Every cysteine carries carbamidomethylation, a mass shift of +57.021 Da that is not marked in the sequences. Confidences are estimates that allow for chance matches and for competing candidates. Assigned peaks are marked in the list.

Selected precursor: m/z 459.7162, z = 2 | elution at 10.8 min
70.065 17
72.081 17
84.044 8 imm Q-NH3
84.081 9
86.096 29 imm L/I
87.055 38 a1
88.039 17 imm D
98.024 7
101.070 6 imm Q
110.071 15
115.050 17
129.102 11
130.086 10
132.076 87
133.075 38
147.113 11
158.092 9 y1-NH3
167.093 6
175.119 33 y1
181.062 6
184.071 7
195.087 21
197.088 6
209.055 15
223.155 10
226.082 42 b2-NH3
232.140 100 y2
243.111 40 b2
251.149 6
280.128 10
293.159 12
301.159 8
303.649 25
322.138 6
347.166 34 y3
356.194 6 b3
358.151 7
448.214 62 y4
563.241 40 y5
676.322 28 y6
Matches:
1. NQLDTN[+0.9840]GR: 0.99
Mods: deamidation on N6 | Elemental formula: C35H59N13O16 | Calculated monoisotopic mass: 917.4203 Da | Precursor mass error: -2.6 ppm | Explained intensity: 56% | Bonds covered: 6 of 7 | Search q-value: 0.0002 | Organism: Homo sapiens | Observed mass: 917.418 Da | Residues whose order the peaks leave open: N1-Q2

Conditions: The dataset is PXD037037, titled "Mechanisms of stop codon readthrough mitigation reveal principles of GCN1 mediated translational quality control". Species in the dataset: Caenorhabditis elegans and Homo sapiens. The digest was prepared with trypsin. MS instrument: Q Exactive HF | fragmentation: HCD.